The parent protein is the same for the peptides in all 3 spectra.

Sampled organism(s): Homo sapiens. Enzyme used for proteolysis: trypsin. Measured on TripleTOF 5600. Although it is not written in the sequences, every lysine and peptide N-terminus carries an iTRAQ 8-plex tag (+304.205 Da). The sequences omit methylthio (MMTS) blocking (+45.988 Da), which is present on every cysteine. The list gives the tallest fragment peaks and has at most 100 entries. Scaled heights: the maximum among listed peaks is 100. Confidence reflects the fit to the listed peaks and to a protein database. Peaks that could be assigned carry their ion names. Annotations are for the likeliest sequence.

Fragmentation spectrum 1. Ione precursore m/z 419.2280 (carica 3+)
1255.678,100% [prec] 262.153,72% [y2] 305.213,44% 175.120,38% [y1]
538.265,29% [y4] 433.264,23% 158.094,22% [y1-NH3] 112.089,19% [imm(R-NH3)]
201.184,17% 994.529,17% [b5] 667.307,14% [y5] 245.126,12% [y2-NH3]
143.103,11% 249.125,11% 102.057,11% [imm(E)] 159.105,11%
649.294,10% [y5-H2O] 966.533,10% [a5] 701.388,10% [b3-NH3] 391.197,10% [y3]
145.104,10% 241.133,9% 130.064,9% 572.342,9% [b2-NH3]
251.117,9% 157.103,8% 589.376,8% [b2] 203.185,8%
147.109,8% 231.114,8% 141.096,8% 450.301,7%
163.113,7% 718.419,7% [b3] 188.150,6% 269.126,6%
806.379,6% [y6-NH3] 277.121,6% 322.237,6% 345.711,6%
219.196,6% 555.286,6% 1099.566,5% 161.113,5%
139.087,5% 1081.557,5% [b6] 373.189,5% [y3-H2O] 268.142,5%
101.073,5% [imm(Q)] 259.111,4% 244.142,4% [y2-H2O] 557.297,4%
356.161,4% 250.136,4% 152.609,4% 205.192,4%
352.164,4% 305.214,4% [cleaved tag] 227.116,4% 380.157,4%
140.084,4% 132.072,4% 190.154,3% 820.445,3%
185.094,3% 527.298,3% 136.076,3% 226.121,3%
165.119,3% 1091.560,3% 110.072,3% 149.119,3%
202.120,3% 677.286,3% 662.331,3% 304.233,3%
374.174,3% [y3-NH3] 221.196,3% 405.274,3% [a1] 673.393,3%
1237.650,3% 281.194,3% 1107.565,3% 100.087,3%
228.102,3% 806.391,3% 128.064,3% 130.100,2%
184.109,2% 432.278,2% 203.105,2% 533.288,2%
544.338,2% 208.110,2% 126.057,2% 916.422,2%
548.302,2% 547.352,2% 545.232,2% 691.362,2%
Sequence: QREFESR
Chance of being right: 99%

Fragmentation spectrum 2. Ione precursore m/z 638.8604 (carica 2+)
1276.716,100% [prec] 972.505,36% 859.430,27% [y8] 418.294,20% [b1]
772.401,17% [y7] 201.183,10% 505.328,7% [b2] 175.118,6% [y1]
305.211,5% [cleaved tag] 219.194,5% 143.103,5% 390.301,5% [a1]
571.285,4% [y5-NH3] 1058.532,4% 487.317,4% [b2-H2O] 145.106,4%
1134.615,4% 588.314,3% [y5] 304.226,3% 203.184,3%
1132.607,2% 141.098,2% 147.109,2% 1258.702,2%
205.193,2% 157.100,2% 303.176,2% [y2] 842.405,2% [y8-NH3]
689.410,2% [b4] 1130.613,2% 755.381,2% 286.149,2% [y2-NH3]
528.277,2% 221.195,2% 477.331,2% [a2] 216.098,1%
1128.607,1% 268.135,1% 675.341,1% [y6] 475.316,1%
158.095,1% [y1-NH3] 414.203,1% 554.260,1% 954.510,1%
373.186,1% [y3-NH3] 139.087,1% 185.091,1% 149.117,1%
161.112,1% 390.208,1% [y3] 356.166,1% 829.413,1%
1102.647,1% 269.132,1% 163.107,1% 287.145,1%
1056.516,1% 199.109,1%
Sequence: LSPSPTSQR
Chance of being right: 99%

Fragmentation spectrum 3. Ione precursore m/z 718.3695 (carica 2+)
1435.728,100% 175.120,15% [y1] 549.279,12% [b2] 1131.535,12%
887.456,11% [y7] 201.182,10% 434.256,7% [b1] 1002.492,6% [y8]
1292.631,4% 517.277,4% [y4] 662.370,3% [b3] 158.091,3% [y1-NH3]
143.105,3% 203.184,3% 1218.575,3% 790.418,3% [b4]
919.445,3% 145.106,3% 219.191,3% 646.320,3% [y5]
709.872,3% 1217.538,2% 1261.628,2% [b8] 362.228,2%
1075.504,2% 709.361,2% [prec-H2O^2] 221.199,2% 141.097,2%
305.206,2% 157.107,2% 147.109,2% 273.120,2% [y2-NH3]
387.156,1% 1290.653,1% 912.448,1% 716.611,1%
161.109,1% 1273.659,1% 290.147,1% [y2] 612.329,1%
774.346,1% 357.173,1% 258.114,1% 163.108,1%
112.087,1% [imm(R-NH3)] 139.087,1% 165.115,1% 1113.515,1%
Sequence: EDLQELNDR
Chance of being right: 99%

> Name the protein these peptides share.
Prelamin-A/C (LMNA, P02545).

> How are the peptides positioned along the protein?
EDLQELNDR (33-41), QREFESR (234-240), LSPSPTSQR (389-397).

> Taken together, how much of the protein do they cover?
In residues: 25 of 664, or 4%.